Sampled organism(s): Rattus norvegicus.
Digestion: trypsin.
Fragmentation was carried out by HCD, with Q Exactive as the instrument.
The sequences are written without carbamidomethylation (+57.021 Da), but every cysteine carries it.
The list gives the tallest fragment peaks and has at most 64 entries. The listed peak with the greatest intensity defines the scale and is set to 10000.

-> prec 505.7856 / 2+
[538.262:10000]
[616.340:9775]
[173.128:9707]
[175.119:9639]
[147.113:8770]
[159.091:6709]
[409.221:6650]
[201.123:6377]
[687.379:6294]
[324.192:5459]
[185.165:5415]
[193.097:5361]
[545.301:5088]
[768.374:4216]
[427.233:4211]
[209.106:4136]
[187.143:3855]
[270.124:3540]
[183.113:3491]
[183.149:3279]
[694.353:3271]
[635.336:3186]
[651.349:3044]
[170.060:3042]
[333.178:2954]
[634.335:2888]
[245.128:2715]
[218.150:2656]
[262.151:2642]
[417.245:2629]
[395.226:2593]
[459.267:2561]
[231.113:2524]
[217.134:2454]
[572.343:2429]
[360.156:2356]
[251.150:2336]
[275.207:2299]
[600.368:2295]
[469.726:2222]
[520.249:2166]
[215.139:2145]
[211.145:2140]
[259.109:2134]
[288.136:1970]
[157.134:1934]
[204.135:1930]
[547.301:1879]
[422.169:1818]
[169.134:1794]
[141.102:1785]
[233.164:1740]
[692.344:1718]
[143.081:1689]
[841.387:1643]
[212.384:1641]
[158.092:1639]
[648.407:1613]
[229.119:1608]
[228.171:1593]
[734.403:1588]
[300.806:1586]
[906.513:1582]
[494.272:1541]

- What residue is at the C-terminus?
  Arginine, i.e. R.

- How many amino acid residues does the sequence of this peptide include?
  9 residues in total.

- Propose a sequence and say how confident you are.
  [-17.0265]-QVLAAQLER, 0.99

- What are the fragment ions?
  158.092 [y1-NH3], 175.119 [y1], 183.113 [a2], 193.097 [b2-H2O], 324.192 [b3], 395.226 [b4], 417.245 [y3], 545.301 [y4], 616.340 [y5], 687.379 [y6]

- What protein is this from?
  Aldehyde dehydrogenase family 16 member A1 (Aldh16a1, Q3T1L0), residues 604 to 612.

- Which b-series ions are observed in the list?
  b3 and b4.

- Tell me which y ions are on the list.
  y1, y3, y4, y5 and y6.